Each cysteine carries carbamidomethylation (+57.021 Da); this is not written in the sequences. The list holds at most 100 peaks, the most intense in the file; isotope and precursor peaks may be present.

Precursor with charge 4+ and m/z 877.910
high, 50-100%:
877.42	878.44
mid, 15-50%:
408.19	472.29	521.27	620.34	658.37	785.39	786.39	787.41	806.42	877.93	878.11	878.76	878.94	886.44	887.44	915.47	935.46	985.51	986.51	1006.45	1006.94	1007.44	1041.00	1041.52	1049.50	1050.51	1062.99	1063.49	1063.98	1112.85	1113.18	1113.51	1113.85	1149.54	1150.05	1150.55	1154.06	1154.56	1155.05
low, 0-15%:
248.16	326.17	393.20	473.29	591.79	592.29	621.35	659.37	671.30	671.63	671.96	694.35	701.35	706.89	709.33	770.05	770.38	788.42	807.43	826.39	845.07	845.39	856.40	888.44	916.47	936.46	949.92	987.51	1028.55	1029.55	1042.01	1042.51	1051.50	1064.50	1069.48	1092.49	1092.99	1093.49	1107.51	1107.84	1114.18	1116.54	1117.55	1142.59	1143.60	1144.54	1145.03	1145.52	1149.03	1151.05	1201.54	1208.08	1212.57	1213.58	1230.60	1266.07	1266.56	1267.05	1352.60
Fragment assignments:
- y2 +TK, 248.16
- y3 +C, 408.19
- y4 +L, 521.27
- y5 +V, 620.34
- y6 +W, 806.42
- y7 +E, 935.46
- y8 +N, 1049.50
- y9 +Y, 1212.57
- y27^3+, 1112.85
- b13^2+, 701.35
- b19^2+, 1092.49
- b20^2+ +L, 1149.03
- b8-NH3, 845.39
- y5 isotope, 621.35
- y6 isotope, 807.43
- y7 isotope, 936.46
- y8 isotope, 1050.51
- y8 2nd isotope, 1051.50
- b19^2+ isotope, 1092.99
- b19^2+ 2nd isotope, 1093.49
- y27^3+ isotope, 1113.18
- y27^3+ 2nd isotope, 1113.51
- y27^3+ 3rd isotope, 1113.85
- b20^2+ isotope, 1149.54
- y9 isotope, 1213.58
Rank 1: TAPSDSRFPTVNQANHCWNLYNEWVLCTK
ID confidence: 0.90
Molecular formula: C154H226N44O47S2; Intensity explained: 27%; Bond coverage: 11 of 28; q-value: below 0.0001; Protein: Cytochrome c oxidase subunit 6b (COX6b, D8LG10); Protein positions: 10-38; Taxon: Ectocarpus siliculosus; Measured neutral mass: 3507.611 Da; Order taken from the database: T1-A2, P3-Q13, A14-N19, T28-K29
Probably mixed in: FALPQGATRDDVELMVTPDNNGLR, charge 3, m/z 877.10; its peaks: y7 785.39, y8 886.44, y9 985.51, y10 1116.54

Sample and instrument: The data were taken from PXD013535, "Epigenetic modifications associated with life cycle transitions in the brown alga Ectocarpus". The sample under study is from Ectocarpus siliculosus. Conditions of this sample: strain: Ec32; material: histones from isolated nuclei; extract: acid-extracted histones, SDS-PAGE gel band, protease digest. Enzymatic digestion was performed using trypsin. For these measurements the instrument was Q Exactive HF-X and fragmentation was done by HCD.